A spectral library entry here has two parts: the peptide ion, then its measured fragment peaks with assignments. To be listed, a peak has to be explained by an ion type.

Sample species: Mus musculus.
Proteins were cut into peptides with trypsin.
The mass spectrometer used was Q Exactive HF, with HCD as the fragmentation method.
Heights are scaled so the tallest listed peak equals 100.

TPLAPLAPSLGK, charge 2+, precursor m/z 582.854
129.1023[23%] y1-H2O
130.0863[11%] y1-NH3
147.1128[22%] y1
171.1128[25%] a2
183.1493[22%] internal PL-CO
186.1244[4%] y2-H2O
199.1076[27%] b2
201.1232[4%] internal SL
204.1342[12%] y2
211.1440[25%] internal PL
282.1811[31%] internal PLA
294.1811[18%] b3-H2O
312.1915[46%] b3
317.2189[5%] y3
355.2350[9%] a4
365.2206[9%] b4-H2O
383.2286[32%] b4
391.7410[21%] y8^2
483.2935[5%] y5-H2O
501.3026[62%] y5
532.3273[6%] y11^2
572.3413[20%] y6
579.3476[5%] internal PLAPSL
685.4253[7%] y7
782.4758[100%] y8
853.5123[34%] y9
966.5980[13%] y10
Conf.: 99%

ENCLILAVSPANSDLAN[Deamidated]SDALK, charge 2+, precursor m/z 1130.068
129.1023[41%] y1-H2O
130.0861[19%] y1-NH3
147.1128[39%] y1
331.1422[19%] internal NCL
347.1016[29%] b3
370.1708[30%] internal SPAN
442.1750[25%] b4-H2O
444.2269[25%] internal NCLI
460.1834[46%] b4
533.2934[33%] y5
545.2753[24%] a5
573.2716[34%] b5
648.3189[49%] y6
669.3229[18%] b6-NH3
719.3492[23%] y7
740.3616[30%] b7-NH3
757.3839[21%] b7
832.4347[26%] y8
1148.5453[19%] y11
1316.6302[98%] y13
1386.6572[18%] y14-NH3
1403.6632[100%] y14
1502.7386[49%] y15
1573.7676[25%] y16
1686.8403[23%] y17
Conf.: 98%

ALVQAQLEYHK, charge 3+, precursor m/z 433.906
101.0714[13%] imm Q
102.0552[6%] imm E
110.0716[34%] imm H
129.1023[30%] y1-H2O
130.0865[22%] y1-NH3
136.0758[11%] imm Y
147.1128[30%] y1
157.1335[100%] a2
185.1284[34%] b2
200.1031[11%] internal QA
228.1343[33%] internal VQ
266.1620[11%] y2-H2O
284.1707[22%] y2
299.1715[7%] internal VQA
301.1301[9%] internal YH
400.7048[5%] y6-NH3^2
447.2347[21%] y3
499.7560[23%] y8-H2O^2
500.2495[26%] y8-NH3^2
508.7645[6%] y8^2
576.2781[15%] y4
689.3607[22%] y5
799.4030[4%] y6-H2O
800.4009[9%] y6-NH3
817.4174[10%] y6
888.4552[44%] y7
999.4916[7%] y8-NH3
Conf.: 99%

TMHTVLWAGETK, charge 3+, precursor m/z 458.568
101.0715[20%] internal AG-CO
102.0553[17%] imm E
110.0717[54%] imm H
129.0662[16%] internal AG
129.1023[70%] y1-H2O
130.0864[42%] y1-NH3
147.1127[64%] y1
159.0916[100%] imm W
173.1284[28%] internal TV-CO
183.1132[12%] internal TV-H2O
187.0706[9%] internal GE
201.1238[17%] internal TV
221.1035[11%] internal HT-H2O
230.1501[8%] y2-H2O
239.1144[9%] internal HT
248.1605[44%] y2
337.6607[16%] y6-NH3^2
370.1532[17%] b3
434.2235[46%] y4
453.1923[19%] b4-H2O
471.2035[16%] b4
505.2621[65%] y5
552.2595[38%] b5-H2O
570.2704[19%] b5
665.3401[9%] b6-H2O
683.3539[15%] b6
691.3461[31%] y6
Conf.: 99%